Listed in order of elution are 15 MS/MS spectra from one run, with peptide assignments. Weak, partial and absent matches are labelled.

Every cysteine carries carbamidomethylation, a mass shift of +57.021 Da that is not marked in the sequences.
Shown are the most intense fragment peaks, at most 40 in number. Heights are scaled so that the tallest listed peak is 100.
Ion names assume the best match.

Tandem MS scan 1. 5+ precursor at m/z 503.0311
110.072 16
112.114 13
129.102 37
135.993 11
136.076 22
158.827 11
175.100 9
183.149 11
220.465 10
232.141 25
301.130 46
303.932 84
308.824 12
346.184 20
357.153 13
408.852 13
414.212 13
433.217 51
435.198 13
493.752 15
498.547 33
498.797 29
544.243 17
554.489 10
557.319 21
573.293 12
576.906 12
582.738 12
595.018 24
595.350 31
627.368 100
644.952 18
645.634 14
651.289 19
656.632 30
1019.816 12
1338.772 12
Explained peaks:
232.14	y2
346.18	y3
433.22	y4
544.24	y11++
301.13	b2
414.21	b3
110.07	imm(H)
136.08	imm(Y)
Suggested sequence: YHLVDKEHDSAEGSHTSGQSNGR
Conf.: 90%
Molecular formula: C102H155N35O40 | Backbone bonds with an ion: 6 of 22 | From protein: Protein argonaute-2 (Ago2, Q8CJG0) | Measured neutral mass: 2510.119 Da

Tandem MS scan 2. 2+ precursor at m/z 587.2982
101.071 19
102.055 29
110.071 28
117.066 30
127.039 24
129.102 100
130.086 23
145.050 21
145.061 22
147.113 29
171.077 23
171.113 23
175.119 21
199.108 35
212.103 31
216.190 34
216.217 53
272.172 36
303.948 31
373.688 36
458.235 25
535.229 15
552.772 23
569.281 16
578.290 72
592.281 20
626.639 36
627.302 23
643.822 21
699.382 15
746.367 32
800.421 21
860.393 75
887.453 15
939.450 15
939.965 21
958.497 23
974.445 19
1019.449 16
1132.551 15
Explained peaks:
175.12	y1
272.17	y2
458.24	y4
699.38	y6
800.42	y7
887.45	y8
958.50	y9
101.07	a1
578.29	precursor-H2O++
102.06	imm(E)
Suggested sequence: QSASTLQGEPR
Conf.: 99%
Molecular formula: C47H80N16O19 | Backbone bonds with an ion: 7 of 10 | From protein: Isoform Beta of cGMP-dependent protein kinase 1 (Prkg1, P0C605-2) | Measured neutral mass: 1172.582 Da

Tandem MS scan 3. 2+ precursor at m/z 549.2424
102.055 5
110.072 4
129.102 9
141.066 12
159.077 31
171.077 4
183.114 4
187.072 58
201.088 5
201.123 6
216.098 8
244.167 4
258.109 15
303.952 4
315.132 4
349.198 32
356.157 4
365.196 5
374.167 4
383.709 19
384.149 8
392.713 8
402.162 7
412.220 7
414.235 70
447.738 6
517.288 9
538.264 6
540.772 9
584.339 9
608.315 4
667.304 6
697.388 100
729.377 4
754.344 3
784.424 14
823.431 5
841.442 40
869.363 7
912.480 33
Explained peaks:
538.26	y4
667.30	y5
754.34	y6
869.36	y7
102.06	a1
201.12	a2
Suggested sequence: EVDSEYEAR
Conf.: 90%
Molecular formula: C45H68N12O20 | Backbone bonds with an ion: 4 of 8 | From protein: ADP-ribosylation factor GTPase-activating protein 2 (Arfgap2, Q99K28) | Measured neutral mass: 1096.470 Da

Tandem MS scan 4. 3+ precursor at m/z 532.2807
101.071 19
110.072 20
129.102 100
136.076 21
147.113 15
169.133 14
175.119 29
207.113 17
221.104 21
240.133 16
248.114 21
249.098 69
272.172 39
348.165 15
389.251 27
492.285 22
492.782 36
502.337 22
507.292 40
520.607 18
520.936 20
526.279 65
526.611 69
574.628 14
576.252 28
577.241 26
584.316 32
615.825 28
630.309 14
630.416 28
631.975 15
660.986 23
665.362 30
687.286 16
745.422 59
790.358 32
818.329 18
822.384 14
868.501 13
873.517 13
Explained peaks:
175.12	y1
389.25	y3
502.34	y4
745.42	y6
873.52	y7
615.83	y10++
665.36	y11++
492.29	y8-H2O++
492.78	y8-NH3++
248.11	b2-H2O
249.10	b2-NH3
348.17	b3-NH3
576.25	b5-H2O
577.24	b5-NH3
101.07	a1
526.28	precursor-H2O+++
526.61	precursor-NH3+++
110.07	imm(H)
Suggested sequence: QHVNDQKDQLTLR
Conf.: 99%
Molecular formula: C66H111N23O23 | Backbone bonds with an ion: 7 of 12 | From protein: Cingulin (Cgn, P59242) | Measured neutral mass: 1593.820 Da

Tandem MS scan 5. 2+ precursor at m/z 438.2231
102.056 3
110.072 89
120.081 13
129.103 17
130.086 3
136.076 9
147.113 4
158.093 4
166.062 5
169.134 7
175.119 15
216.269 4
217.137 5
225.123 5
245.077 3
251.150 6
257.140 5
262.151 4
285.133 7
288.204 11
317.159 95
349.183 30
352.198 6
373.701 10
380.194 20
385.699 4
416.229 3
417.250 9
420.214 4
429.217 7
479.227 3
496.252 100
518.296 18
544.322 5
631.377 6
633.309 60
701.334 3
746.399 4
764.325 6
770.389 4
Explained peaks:
175.12	y1
262.15	y2
349.18	y3
496.25	y4
633.31	y5
317.16	y5++
746.40	y6
373.70	y6++
380.19	b3
158.09	y1-NH3
479.23	y4-NH3
225.12	b2-H2O
102.06	a1
352.20	a3
429.22	precursor-H2O++
251.15	int IH
257.14	int HF-CO
285.13	int HF
110.07	imm(H)
120.08	imm(F)
Suggested sequence: [Acetyl]-SIHFSSR
Conf.: 99%
Molecular formula: C38H58N12O12 | Backbone bonds with an ion: 6 of 6 | From protein: Keratin, type II cytoskeletal 7 (Krt7, Q9DCV7) | Measured neutral mass: 874.432 Da

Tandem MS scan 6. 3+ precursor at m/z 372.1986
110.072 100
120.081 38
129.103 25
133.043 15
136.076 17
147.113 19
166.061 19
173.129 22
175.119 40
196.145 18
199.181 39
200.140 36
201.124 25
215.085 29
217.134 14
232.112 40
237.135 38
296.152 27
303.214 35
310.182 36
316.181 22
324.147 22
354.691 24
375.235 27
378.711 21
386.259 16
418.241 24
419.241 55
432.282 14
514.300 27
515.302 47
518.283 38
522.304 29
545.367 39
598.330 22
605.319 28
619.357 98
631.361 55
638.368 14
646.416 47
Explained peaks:
175.12	y1
375.24	y3
522.30	y4
619.36	y5
310.18	y5++
378.71	y6++
419.24	y7-H2O++
133.04	a1
232.11	a2
110.07	imm(H)
120.08	imm(F)
Suggested sequence: CVVHPFLSR
Conf.: 99%
Molecular formula: C50H79N15O12S | Backbone bonds with an ion: 5 of 8 | From protein: Valine--tRNA ligase (Vars1, Q9Z1Q9) | Measured neutral mass: 1113.574 Da

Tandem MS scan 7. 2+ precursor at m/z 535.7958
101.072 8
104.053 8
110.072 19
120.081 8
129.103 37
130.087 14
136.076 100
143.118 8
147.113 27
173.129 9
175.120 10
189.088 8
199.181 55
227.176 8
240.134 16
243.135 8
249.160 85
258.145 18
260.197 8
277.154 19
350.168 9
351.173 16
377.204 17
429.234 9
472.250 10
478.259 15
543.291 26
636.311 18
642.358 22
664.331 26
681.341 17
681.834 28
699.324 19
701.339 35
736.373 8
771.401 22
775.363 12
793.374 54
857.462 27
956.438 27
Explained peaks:
175.12	y1
472.25	y4
543.29	y5
642.36	y6
771.40	y7
429.23	b4
377.20	y7-H2O++
Suggested sequence: VSIEVAAPER
Conf.: 90%
Molecular formula: C46H79N13O16 | Backbone bonds with an ion: 5 of 9 | From protein: Synaptotagmin-like protein 1 (Sytl1, Q99N80) | Measured neutral mass: 1069.577 Da

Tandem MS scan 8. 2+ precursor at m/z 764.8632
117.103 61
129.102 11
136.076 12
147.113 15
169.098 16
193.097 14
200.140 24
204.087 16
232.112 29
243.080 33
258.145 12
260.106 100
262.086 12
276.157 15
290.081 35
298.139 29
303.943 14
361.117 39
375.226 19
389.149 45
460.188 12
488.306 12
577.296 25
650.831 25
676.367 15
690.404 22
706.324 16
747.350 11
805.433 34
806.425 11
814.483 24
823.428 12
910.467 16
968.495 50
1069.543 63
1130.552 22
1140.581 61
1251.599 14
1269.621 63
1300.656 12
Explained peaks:
147.11	y1
276.16	y2
375.23	y3
488.31	y4
690.40	y6
805.43	y7
968.50	y8
1069.54	y9
1140.58	y10
1269.62	y11
260.11	b2
389.15	b3
460.19	b4
129.10	y1-H2O
258.15	y2-H2O
706.32	y12-H2O++
232.11	a2
262.09	int CE-CO
290.08	int CE
361.12	int CEA
136.08	imm(Y)
Suggested sequence: VCEATYDTTLVEK
Conf.: 99%
Molecular formula: C65H105N15O25S | Backbone bonds with an ion: 10 of 12 | From protein: Protein tyrosine phosphatase type IVA 1 (Ptp4a1, Q63739) | Measured neutral mass: 1527.712 Da

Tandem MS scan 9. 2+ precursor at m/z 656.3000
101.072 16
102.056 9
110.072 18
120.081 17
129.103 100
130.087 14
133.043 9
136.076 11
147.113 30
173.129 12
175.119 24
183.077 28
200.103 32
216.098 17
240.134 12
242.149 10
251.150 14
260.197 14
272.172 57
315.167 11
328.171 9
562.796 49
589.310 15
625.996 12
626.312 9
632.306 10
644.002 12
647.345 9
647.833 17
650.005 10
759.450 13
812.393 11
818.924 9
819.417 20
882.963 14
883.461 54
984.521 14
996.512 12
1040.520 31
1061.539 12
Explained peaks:
147.11	y1
129.10	y1-H2O
130.09	y1-NH3
133.04	a1
102.06	imm(E)
120.08	imm(F)
Suggested sequence: CSEGFVLAEDGK
Conf.: 60%
Other possibilities: another sequence or form (confidence 40%)
Measured neutral mass: 1310.585 Da

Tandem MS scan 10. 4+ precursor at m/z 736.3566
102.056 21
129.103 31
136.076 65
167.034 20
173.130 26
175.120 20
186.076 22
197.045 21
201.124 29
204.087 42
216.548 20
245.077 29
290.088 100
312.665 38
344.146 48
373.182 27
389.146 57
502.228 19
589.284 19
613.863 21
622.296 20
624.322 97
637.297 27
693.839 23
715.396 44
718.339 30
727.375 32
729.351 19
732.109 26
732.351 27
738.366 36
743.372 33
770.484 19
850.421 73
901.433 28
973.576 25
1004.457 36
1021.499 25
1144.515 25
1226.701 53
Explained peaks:
175.12	y1
624.32	y5
312.67	y5++
738.37	y6
901.43	y7
1144.52	y10
622.30	y11++
373.18	b3
727.38	b6
637.30	b11++
693.84	b12++
743.37	b13++
850.42	b15++
1021.50	b19++
732.11	precursor-NH3++++
102.06	imm(E)
136.08	imm(Y)
Suggested sequence: TRDPEKLASCDIVVDVGGEYNPQSHR
Conf.: 90%
Molecular formula: C123H196N38O44S | Backbone bonds with an ion: 11 of 25 | From protein: MYG1 exonuclease (Myg1, Q9JK81) | Measured neutral mass: 2941.397 Da

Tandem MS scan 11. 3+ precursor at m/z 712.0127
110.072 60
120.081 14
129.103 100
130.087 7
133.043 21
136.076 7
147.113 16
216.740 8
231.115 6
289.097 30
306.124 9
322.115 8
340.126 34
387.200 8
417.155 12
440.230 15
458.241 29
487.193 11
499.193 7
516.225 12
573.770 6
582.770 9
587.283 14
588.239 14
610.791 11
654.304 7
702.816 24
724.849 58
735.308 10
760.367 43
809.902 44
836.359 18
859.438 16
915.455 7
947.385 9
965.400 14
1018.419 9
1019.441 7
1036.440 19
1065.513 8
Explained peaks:
147.11	y1
724.85	y13++
760.37	y14++
809.90	y15++
859.44	y16++
289.10	b3
417.16	b4
516.23	b5
129.10	y1-H2O
130.09	y1-NH3
499.19	b5-NH3
133.04	imm(C(cam))
Suggested sequence: AGCQVVAPSDMMDGRVEAIK
Conf.: 90%
Molecular formula: C87H148N26O30S3 | Backbone bonds with an ion: 6 of 19 | From protein: Delta-aminolevulinic acid dehydratase (Alad, P10518) | Measured neutral mass: 2133.016 Da

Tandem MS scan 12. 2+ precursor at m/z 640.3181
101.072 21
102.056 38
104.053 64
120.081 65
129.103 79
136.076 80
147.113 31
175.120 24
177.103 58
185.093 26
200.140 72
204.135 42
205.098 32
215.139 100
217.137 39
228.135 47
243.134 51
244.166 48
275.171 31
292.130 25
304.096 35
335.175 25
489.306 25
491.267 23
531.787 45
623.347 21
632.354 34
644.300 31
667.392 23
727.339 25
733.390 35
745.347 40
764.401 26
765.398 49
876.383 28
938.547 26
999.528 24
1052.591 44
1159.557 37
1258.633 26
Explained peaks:
147.11	y1
204.14	y2
335.18	y3
491.27	y5
733.39	y7
205.10	b2
129.10	y1-H2O
177.10	a2
102.06	imm(E)
104.05	imm(M)
120.08	imm(F)
Suggested sequence: GFENVELGVMGK
Conf.: 90%
Molecular formula: C56H90N14O18S | Backbone bonds with an ion: 6 of 11 | Measured neutral mass: 1278.622 Da
Probable co-eluting peptide: SRAEAETMYQIKYEELQTLAGK (4+, m/z 640.57): y3 275.17, y5 489.31, b6 644.30, b7 745.35

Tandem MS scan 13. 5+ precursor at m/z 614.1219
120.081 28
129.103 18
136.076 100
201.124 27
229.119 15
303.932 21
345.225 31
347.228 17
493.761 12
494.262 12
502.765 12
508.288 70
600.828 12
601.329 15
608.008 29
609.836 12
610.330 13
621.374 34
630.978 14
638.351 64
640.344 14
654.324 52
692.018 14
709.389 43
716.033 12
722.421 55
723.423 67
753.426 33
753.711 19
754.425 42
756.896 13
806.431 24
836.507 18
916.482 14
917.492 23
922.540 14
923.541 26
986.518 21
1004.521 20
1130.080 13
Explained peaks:
347.23	y3
638.35	y5
709.39	y6
916.48	y23+++
654.32	b15+++
692.02	b16+++
1130.08	b18++
753.71	b18+++
129.10	y1-H2O
120.08	imm(F)
136.08	imm(Y)
Suggested sequence: YRDYTFYELKPHIYALANVAYQSLK
Conf.: 90%
Molecular formula: C146H212N34O39 | Backbone bonds with an ion: 7 of 24 | From protein: Unconventional myosin-Ia (Myo1a, O88329) | Measured neutral mass: 3065.573 Da
Probable co-eluting peptide: DLRPGTLYSLTLYGLR (3+, m/z 613.35): b2 229.12, y3 345.23, y4 508.29, y5 621.37, b6 640.34, y6 722.42, b7 753.43, y8 922.54

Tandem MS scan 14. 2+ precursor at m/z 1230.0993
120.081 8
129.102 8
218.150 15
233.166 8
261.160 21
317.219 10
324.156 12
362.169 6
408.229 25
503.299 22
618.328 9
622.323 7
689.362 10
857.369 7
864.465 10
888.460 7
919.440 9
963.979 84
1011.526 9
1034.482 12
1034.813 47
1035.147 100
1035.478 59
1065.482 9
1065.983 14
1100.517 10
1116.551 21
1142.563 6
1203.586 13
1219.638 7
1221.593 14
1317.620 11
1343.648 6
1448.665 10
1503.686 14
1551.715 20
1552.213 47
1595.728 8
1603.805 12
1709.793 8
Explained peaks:
218.15	y2
317.22	y3
503.30	y4
618.33	y5
689.36	y6
888.46	y8
1116.55	y10
1203.59	y11
1317.62	y12
1448.67	y13
1595.73	y14
1709.79	y15
919.44	y16++
261.16	b2
408.23	b3
622.32	b5
864.47	b7
1011.53	b8
1142.56	b9
1343.65	b11
129.10	y1-H2O
233.17	a2
1221.59	precursor-NH3++
362.17	int FVD
120.08	imm(F)
Suggested sequence: FLFVDKNFMNSPMAQADWVAK
Conf.: 99%
Molecular formula: C114H167N27O30S2 | Backbone bonds with an ion: 15 of 20 | From protein: Myosin-11 (Myh11, O08638) | Measured neutral mass: 2458.184 Da

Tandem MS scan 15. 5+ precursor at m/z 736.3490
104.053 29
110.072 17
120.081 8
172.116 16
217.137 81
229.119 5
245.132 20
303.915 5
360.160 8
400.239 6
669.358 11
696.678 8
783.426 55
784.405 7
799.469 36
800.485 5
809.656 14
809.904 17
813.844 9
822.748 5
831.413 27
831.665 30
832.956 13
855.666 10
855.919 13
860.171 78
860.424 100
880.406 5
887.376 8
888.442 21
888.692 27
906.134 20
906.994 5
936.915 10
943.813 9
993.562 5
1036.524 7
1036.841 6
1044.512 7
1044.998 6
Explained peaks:
1044.51	y19++
696.68	y19+++
104.05	imm(M)
110.07	imm(H)
120.08	imm(F)
Suggested sequence: GFFLGCGFNSAGMMLGGGCGQELAHWIVHGRPEK
Conf.: 60%
Other possibilities: another sequence or form (confidence 40%)
Measured neutral mass: 3676.709 Da

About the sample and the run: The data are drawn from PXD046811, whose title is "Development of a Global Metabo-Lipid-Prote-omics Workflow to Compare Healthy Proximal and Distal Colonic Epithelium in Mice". The sample material stems from Mus musculus. The sample: genotype: wild type; health: healthy. Protein digestion was performed with trypsin. Fragmentation by HCD; spectra measured on Q Exactive HF-X.